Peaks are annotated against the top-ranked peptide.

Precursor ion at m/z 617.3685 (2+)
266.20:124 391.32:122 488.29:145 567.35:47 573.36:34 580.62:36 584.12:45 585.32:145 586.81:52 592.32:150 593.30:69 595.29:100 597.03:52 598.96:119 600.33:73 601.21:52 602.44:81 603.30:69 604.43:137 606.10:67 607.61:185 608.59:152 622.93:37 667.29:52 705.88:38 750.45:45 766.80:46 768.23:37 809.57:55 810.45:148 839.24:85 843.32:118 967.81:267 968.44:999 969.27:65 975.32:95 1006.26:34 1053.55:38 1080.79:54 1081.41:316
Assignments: 266.20 y2 +IK(+6), 567.35 y5 +TAE, 843.32 y7 +YI, 391.32 b3 +R(+6)LD, 667.29 b5 +YI, 768.23 b6 +T, 839.24 b7 +A, 968.44 b8 +E, 1081.41 b9 +I, 750.45 b6-H2O, 969.27 b8+i
Best candidate: R(+6)LDYITAEIK(+6) (prob. 0.99)
Chemical formula: C43[13C]12H92N14O17
Intensity explained: 44%
Bond coverage: 6 of 9
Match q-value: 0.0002
Taxon: Mus musculus
Observed mass: 1232.722 Da
Order not fixed by the main ion series: R1-D3, Y4-I5

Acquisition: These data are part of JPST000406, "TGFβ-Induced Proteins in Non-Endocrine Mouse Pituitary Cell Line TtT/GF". Organism(s): Mus musculus. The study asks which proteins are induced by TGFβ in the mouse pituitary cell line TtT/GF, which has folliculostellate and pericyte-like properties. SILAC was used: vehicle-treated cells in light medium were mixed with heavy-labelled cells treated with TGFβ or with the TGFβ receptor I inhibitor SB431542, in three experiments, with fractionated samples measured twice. Sample details: strain: TtT/GF; material: cultured cells; silac mix: vehicle (light) and SB431542 TGFβ receptor I inhibitor (heavy); fraction: fraction 10. Digested with trypsin. MS/MS acquired on LTQ Orbitrap. Fragment tolerance: 0.5 m/z.